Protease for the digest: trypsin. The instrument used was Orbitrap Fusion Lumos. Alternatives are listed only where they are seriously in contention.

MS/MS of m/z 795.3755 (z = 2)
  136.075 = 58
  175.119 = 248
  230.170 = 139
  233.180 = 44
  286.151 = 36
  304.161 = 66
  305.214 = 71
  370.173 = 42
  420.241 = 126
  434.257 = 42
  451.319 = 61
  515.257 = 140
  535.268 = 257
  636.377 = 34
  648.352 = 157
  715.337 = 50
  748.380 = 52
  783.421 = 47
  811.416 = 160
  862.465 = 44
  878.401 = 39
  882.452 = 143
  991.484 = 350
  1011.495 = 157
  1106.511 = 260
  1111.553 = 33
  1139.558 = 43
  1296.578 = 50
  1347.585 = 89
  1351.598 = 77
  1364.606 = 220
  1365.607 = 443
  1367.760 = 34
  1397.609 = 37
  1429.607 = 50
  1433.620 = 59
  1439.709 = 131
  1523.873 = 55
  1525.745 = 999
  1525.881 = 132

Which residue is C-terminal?
Arginine, written R.

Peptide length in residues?
10 amino acid residues.

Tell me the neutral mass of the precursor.
In daltons, 1588.736, from (m/z − 1.00728) × 2.

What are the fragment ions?
mz,ion
175.119,y1 +R
304.161,y2 +E
420.241,b1 +[TMTpro]-D
535.268,b2 +D
648.352,b3 +L
811.416,b4 +Y
882.452,b5 +A
1011.495,b6 +E
1139.558,b7 +Q
286.151,y2-H2O
515.257,y4-CH4SO
715.337,y6-CH4SO
878.401,y7-CH4SO
991.484,y8-CH4SO
1106.511,y9-CH4SO
1397.609,b9-H2O
783.421,a4
1111.553,a7
136.075,Y immonium
305.214,cleaved tag

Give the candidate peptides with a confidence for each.
- [TMTpro]-DDLYAEQM[Oxidation]ER - 99%

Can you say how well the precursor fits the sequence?
Compared with the calculated m/z (795.3755), the error amounts to 0.0 ppm.

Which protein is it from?
FACT complex subunit SPT16 (Supt16h, Q920B9), residues 761 to 770; it is shared, with other genes numbering 1.